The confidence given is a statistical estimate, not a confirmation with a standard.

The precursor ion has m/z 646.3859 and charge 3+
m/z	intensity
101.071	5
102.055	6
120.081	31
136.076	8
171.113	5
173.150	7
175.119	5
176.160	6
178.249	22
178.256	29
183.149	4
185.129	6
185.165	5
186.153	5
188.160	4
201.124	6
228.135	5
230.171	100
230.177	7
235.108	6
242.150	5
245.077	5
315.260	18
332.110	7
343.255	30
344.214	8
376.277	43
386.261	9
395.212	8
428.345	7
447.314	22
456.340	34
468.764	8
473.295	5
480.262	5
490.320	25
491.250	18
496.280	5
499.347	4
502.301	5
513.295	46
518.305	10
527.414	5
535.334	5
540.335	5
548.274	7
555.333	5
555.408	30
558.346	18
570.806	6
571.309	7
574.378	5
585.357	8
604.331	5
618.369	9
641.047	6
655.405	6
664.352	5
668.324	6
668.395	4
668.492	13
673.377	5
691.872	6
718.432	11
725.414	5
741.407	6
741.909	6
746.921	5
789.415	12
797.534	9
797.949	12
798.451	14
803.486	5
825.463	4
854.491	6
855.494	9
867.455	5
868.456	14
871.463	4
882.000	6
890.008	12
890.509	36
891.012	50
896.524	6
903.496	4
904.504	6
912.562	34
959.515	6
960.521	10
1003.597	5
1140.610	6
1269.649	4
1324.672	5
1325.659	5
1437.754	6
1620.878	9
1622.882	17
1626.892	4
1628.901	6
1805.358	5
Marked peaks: y1 at 376.277, y2 at 447.314, y5 at 803.486, y6 at 890.509, y7 at 1003.597, y7++ at 502.301, y8 at 1140.610, y8++ at 570.806, y9 at 1269.649, y10++ at 691.872, y11++ at 741.407, y12++ at 797.949, b1 at 343.255, b2 at 456.340, b3 at 555.408, b4 at 668.492, b5 at 797.534, y3-H2O at 558.346, y4-NH3 at 673.377, a1 at 315.260, a2 at 428.345, a3 at 527.414, E immonium at 102.055, whole tag at 230.171, y8++ isotope at 571.309, y11++ isotope at 741.909, y12++ isotope at 798.451
Suggested sequence: [TMT6plex]-LIVLEDLSLNEAK[TMT6plex] plus a sodium ion in place of a proton (+21.982 Da), site not determined [highly likely, 90%]
Source protein: Large ribosomal subunit protein uL4 (rplD, B8G1W7); Residues: 123-135; Organism: Desulfitobacterium hafniense; Precursor neutral mass: 1936.136 Da

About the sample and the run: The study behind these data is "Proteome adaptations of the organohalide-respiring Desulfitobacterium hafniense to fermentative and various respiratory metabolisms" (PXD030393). Source species: Desulfitobacterium hafniense DCB-2. Experimental condition: strain: DCB-2; material: cells; extract: OFF-Gel peptide fraction; fraction: 01. The protein sample was treated with trypsin for digestion. Instrument and fragmentation method: Orbitrap Fusion Lumos, HCD.